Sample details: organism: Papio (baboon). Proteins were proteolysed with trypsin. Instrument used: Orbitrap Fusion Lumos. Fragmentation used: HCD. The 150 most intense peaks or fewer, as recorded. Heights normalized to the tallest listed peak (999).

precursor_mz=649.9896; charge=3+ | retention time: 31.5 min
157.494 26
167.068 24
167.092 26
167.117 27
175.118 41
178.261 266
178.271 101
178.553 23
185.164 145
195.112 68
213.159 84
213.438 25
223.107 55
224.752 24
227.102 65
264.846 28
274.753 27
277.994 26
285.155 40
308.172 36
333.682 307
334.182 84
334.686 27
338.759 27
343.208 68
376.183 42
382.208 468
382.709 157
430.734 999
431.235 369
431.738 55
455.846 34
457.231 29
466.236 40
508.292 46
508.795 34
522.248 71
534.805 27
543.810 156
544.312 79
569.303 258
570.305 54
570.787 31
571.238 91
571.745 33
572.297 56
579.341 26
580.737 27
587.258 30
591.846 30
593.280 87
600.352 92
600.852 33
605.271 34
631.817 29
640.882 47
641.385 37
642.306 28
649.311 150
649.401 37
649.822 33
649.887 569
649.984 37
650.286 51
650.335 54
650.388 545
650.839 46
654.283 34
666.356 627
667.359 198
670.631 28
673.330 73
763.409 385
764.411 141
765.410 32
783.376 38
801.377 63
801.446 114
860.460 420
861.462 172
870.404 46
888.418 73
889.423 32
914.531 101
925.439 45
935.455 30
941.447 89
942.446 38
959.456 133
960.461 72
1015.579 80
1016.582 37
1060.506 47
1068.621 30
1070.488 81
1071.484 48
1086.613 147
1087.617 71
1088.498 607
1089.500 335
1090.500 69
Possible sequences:
* YSALHTQSAEPPPPEPAR (prob. 0.99)
Mods: none
Calculated monoisotopic mass: 1946.9486 Da
Bonds covered: 9 of 17
Protein: CD99 antigen-like protein 2 (CD99L2, A0A8I5MV18)
Location: 243-260
Precursor neutral mass: 1946.947 Da
Residues whose order the peaks leave open: Y1-T6, Q7-S8, P14-E15, P16-A17
Fragment ions:
m/z 175.118: y1+
m/z 343.208: y3+
m/z 569.303: y5+
m/z 285.155: y5++
m/z 666.356: y6+
m/z 333.682: y6++
m/z 763.409: y7+
m/z 382.208: y7++
m/z 860.460: y8+
m/z 430.734: y8++
m/z 673.330: b6+
m/z 888.418: b8+
m/z 959.456: b9+
m/z 1088.498: b10+
m/z 593.280: b11++
m/z 783.376: b7-H2O+
m/z 870.404: b8-H2O+
m/z 941.447: b9-H2O+
m/z 1070.488: b10-H2O+
m/z 223.107: a2+
m/z 1060.506: a10+
m/z 167.117: int PP-CO
m/z 195.112: int PP
m/z 227.102: int EP
m/z 334.182: y6++ isotope
m/z 334.686: y6++ 2nd isotope
m/z 382.709: y7++ isotope
m/z 431.235: y8++ isotope
m/z 431.738: y8++ 2nd isotope
m/z 570.305: y5+ isotope
m/z 667.359: y6+ isotope
m/z 764.411: y7+ isotope
m/z 765.410: y7+ 2nd isotope
m/z 861.462: y8+ isotope
m/z 889.423: b8+ isotope
m/z 942.446: b9-H2O+ isotope
m/z 960.461: b9+ isotope
m/z 1071.484: b10-H2O+ isotope
m/z 1089.500: b10+ isotope
m/z 1090.500: b10+ 2nd isotope